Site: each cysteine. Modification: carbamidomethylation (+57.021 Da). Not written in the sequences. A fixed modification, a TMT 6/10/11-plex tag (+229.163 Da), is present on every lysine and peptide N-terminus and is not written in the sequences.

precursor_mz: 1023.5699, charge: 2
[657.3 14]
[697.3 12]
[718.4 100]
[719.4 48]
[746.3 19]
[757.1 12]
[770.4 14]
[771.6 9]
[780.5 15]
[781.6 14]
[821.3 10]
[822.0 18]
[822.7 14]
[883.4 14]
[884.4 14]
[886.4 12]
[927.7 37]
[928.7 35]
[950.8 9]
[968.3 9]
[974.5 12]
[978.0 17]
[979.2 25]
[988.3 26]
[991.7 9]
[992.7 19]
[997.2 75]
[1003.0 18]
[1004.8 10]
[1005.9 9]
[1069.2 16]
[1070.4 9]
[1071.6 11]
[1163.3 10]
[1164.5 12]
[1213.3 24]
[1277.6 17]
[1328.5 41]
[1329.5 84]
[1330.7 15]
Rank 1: AEINILLCGDPGTSK
Probability correct: 90%
Error: +1.0 ppm
Intensity explained: 27%
Bond coverage: 4 of 14
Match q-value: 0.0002
Species: Homo sapiens
Precursor neutral mass: 2045.125 Da
Order not fixed by the main ion series: A1-N4, L7-D10, P11-K15
Interpreted peaks:
[657.3 14] b4
[697.3 12] ?
[718.4 100] y5
[719.4 48] y5 isotope
[746.3 19] ?
[757.1 12] ?
[770.4 14] b5
[771.6 9] ?
[780.5 15] ?
[781.6 14] ?
[821.3 10] ?
[822.0 18] ?
[822.7 14] ?
[883.4 14] b6
[884.4 14] ?
[886.4 12] ?
[927.7 37] ?
[928.7 35] ?
[950.8 9] ?
[968.3 9] ?
[974.5 12] ?
[978.0 17] ?
[979.2 25] ?
[988.3 26] ?
[991.7 9] ?
[992.7 19] ?
[997.2 75] ?
[1003.0 18] ?
[1004.8 10] ?
[1005.9 9] ?
[1069.2 16] ?
[1070.4 9] ?
[1071.6 11] ?
[1163.3 10] y9
[1164.5 12] ?
[1213.3 24] ?
[1277.6 17] ?
[1328.5 41] b10
[1329.5 84] ?
[1330.7 15] ?

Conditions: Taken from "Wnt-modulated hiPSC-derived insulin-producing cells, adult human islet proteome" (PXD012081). This sample is of Homo sapiens origin. Conditions of this sample: run type: fraction series; material: hiPSC-derived pancreatic endocrine cells and adult pancreatic islets (mixed in TMT pool); extract: basic pH reversed-phase peptide fraction. Cleavage enzyme: trypsin. Acquisition details: instrument Orbitrap Fusion, fragmentation CID. Fragments were measured at unit resolution, so match them within 0.5 m/z.